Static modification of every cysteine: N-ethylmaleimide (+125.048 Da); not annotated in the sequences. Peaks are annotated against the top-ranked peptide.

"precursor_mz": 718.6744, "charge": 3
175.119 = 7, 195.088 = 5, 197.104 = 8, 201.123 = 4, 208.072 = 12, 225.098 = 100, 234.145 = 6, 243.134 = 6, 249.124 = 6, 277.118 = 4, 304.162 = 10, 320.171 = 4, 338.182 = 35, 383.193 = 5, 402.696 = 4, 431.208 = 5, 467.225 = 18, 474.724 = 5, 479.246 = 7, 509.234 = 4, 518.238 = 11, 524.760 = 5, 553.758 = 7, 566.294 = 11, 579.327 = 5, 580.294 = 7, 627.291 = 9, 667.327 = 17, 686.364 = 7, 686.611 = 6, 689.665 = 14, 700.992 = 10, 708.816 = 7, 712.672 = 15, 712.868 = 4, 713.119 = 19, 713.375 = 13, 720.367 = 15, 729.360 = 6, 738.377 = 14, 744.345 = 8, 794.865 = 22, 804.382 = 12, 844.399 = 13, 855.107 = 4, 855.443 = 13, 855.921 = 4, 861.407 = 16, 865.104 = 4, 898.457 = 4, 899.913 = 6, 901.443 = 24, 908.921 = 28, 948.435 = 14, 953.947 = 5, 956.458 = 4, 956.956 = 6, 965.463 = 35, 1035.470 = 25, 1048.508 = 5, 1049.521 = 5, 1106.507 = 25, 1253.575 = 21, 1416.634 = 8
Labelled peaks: {"b2": 225.098, "b3": 338.182, "y19^2": 965.463, "y18^2": 908.921, "y12": 1106.507, "y11": 1035.470, "b8": 901.443, "y16^2": 794.865, "y13": 1253.575, "b4": 467.225, "y7": 667.327, "y9": 861.407, "b7-H2O": 720.367, "precursor-H2O^3": 712.672, "y20^3": 689.665, "b7": 738.377, "y10": 948.435, "y17^2": 844.399, "y8": 804.382, "b5": 566.294, "y11^2": 518.238, "y13^2": 627.291, "b14^2": 744.345, "y14": 1416.634, "a2": 197.104, "y6": 580.294, "y12^2": 553.758, "y5": 479.246, "y14^2": 708.816, "y2": 234.145, "y18-H2O^2": 899.913, "internal-LE": 243.134, "y19-NH3^2": 956.956, "y10^2": 474.724, "b9^2": 524.760, "b9+i": 1049.521, "b9": 1048.508, "internal-GH": 195.088, "y9^2": 431.208, "b3-H2O": 320.171, "y8^2": 402.696, "y19-H2O^2": 956.458, "y11-H2O^2": 509.234, "internal-VT": 201.123}
Match: SHLEVTAYFASSGHSTGSTSK
Conf.: confident
Elemental formula: C92H140N26O34
Theoretical neutral mass: 2153.0025 Da
Error: -0.5 ppm
Share of listed intensity explained: 81%
Cleavages seen: 16 of 20
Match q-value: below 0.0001
From protein: ER membrane protein complex subunit 1 (EMC1, Q9VHY6)
Precursor neutral mass: 2153.001 Da
Stretches of unproven order: T6-A7, G17-T19, S20-K21

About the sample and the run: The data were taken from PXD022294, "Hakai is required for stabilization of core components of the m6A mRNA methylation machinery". Material from Drosophila melanogaster was analysed. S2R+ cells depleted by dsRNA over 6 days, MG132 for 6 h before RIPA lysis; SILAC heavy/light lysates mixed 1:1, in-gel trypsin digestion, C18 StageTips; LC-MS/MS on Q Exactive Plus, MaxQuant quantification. Experimental condition: strain: S2R+; material: cells; genotype: control knockdown (lacZ dsRNA). The protease here was trypsin. For these measurements the instrument was Q Exactive Plus and fragmentation was done by HCD.